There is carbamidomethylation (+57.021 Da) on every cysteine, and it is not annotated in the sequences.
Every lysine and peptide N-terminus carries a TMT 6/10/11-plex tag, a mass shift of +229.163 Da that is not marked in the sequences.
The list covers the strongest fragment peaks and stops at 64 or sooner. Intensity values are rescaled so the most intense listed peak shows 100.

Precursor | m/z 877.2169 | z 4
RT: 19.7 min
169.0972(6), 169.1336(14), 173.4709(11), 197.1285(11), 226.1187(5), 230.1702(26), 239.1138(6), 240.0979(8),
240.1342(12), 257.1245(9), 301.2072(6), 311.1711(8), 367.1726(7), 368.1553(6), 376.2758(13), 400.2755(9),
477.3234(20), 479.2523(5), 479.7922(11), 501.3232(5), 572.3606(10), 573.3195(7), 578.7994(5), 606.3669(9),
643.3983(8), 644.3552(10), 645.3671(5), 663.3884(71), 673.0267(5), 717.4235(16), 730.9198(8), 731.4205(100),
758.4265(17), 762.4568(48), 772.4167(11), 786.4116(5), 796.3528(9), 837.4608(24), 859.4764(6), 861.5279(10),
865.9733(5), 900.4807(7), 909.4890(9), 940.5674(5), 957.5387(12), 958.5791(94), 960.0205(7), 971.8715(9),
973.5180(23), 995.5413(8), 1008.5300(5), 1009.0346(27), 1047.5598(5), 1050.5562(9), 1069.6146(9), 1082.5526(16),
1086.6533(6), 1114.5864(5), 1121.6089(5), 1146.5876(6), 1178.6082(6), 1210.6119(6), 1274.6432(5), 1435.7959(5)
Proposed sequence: AVTAADTTSGKPN[Deamidated]GSQAM[Oxidation]QQQPVVGETK
P(correct): 95%
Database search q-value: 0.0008
Protein match: Uncharacterized protein (CTHT_0011430, G0S0W0)
Protein positions: 235-262
Taxon: Chaetomium thermophilum
Measured neutral mass: 3504.838 Da
Order taken from the database: T8-S9, G10-K11, P12-N13
Assignments: 731.42 [b11++]; 958.58 [y7]; 663.39 [y4]; 762.46 [y5]; 1009.03 [b17++]; 230.17 [intact tag]; 837.46 [b13++]; 973.52 [b16++]; 477.32 [y2]; 758.43 [b6]; 1082.55 [b18++]; 169.13 [int PV-CO]; 376.28 [y1]; 197.13 [int PV]; 479.79 [y7++]; 572.36 [b4]; 861.53 [y6]; 606.37 [y3]; 400.28 [b2]; 257.12 [int QQ]; 909.49 [b15++]; 1069.61 [y8-NH3]; 643.40 [b5]; 900.48 [b15-H2O++]; 1146.59 [b19++]; 301.21 [b1]; 859.48 [b7]; 1210.61 [b20++]; 226.12 [int QP]; 865.97 [b14++]; 501.32 [b3]; 1274.64 [b21++]; 940.57 [y7-H2O]; 1047.56 [b9]

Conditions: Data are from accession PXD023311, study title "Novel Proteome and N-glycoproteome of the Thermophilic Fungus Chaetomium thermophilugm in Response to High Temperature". Sample origin: Thermochaetoides thermophila. Experimental condition: strain: CGMCC 3.17990; material: mycelium; medium: CCM medium; time: 3 days growth; temperature: 30, 50 and 55 °C mixed in one TMT set; fraction: 2. The protease here was trypsin. The instrument in this experiment was Q Exactive Plus; ions were fragmented by HCD.